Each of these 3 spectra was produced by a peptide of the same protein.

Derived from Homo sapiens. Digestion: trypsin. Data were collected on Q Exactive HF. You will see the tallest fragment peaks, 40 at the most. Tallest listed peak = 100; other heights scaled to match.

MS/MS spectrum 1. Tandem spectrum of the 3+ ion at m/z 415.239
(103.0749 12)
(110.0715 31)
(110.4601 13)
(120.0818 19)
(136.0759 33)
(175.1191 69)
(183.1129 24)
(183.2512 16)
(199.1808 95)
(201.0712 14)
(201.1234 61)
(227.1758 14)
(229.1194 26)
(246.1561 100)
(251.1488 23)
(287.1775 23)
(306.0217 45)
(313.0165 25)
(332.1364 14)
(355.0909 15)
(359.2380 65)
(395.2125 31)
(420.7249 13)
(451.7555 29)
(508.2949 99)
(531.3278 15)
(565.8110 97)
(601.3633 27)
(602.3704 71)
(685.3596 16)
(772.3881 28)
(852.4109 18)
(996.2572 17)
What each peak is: y1 175.12, a2 201.12, b2 229.12, y4++ 287.18, y6++ 395.21, y7++ 451.76, y8++ 508.29, y9++ 565.81, y5-NH3 685.36, y6-NH3 772.39
Peptide call: LDLISELRER - 0.99

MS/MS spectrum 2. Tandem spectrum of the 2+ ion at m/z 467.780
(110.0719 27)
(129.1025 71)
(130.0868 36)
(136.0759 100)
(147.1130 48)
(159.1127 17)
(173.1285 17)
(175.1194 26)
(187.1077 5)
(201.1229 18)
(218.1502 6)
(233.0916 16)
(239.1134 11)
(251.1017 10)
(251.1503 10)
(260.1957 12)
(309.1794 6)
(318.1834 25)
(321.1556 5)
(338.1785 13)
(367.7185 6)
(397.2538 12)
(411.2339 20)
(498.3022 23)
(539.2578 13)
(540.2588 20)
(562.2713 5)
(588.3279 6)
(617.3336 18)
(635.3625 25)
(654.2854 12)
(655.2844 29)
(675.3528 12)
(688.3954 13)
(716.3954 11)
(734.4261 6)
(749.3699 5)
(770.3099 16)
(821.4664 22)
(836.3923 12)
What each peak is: Imm-H 110.07, y1-H2O 129.10, y1-NH3 130.09, y1 147.11, internal-SV-CO 159.11, a2 173.13, internal-SV 187.11, b2 201.12, internal-HT 239.11, internal-HL 251.15, y2 260.20, y5-H2O++ 309.18, y5++ 318.18, b6++ 338.18, y6++ 367.72, y3 397.25, y7++ 411.23, y4 498.30, y5 635.36, b6 675.35, y6 734.43, y7 821.47
Peptide call: LSVHTHLK - 0.90

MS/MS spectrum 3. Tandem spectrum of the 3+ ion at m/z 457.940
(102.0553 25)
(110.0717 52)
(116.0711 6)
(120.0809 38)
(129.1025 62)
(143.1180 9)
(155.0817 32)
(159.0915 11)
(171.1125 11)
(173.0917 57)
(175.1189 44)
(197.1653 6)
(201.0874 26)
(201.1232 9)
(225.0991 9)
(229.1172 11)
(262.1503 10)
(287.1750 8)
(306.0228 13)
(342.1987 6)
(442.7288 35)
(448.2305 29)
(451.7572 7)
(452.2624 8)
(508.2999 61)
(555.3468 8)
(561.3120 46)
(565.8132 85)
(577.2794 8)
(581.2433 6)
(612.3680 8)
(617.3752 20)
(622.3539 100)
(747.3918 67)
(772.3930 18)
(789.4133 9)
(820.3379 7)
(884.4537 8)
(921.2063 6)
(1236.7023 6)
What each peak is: Imm-E 102.06, y1 175.12, y4++ 287.18, y7++ 451.76, p-NH3+++ 452.26, y8++ 508.30, y9++ 565.81, y10++ 622.35, y6-NH3 772.39, y6 789.41
Peptide call: KLDLISELRER - 0.90

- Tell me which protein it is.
  WASH complex subunit 4 (WASHC4, Q2M389).

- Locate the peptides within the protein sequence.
  KLDLISELRER (586-596), LDLISELRER (587-596), LSVHTHLK (686-693).

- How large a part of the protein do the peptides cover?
  Residues covered: 19; residues in the protein: 1173; coverage: 2%.